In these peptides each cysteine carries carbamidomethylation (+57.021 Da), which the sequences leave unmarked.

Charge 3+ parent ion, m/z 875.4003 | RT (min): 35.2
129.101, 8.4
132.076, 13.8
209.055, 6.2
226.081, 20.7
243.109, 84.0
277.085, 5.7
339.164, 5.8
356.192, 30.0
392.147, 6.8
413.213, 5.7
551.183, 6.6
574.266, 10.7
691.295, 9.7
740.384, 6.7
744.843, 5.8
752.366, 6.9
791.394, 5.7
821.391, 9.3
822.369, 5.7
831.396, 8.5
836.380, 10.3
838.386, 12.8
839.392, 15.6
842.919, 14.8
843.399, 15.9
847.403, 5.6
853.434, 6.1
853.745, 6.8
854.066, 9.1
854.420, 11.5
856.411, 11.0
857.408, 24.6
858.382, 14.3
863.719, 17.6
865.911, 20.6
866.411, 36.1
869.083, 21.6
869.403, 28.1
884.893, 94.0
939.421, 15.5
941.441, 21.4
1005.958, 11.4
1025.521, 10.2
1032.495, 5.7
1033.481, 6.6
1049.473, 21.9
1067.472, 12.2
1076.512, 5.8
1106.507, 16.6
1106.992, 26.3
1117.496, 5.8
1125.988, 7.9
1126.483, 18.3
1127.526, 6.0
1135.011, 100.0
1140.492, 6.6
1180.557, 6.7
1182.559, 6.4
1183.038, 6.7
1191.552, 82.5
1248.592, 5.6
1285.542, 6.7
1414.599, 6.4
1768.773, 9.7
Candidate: NQIGNSELPGSLEDSNNDCFGTKK
Confidence in the match: 0.90
Could also be: none
PTMs: only the fixed ones
Molecular formula: C107H170N32O43S
Theoretical neutral mass: 2623.1820 Da
Error: -1.1 ppm
Share of listed intensity explained: 61%
Backbone bonds with an ion: 11 of 23
Observed mass: 2623.179 Da
Order not fixed by the main ion series: N1-Q2, G10-L12, D14-D18, C19-K24
Marked peaks:
129.101	y1-H2O
226.081	b2-NH3
243.109	b2
339.164	b3-NH3
356.192	b3
413.213	b4
740.384	y6
836.380	y15++
838.386	y7-NH3
839.392	b8-NH3
856.411	b8
869.403	p-H2O+++
884.893	y16++
941.441	y17++
1005.958	y18++
1049.473	y19++
1106.507	y20++
1125.988	y21-H2O++
1126.483	y21-NH3++
1135.011	y21++
1182.559	y22-H2O++
1183.038	y22-NH3++
1191.552	y22++
1285.542	y11
1414.599	y12
1768.773	y16

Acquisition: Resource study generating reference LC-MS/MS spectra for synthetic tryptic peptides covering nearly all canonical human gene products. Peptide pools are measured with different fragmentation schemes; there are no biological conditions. The sample: run type: standard. Fragmentation was carried out by HCD. The peptides are synthetic standards.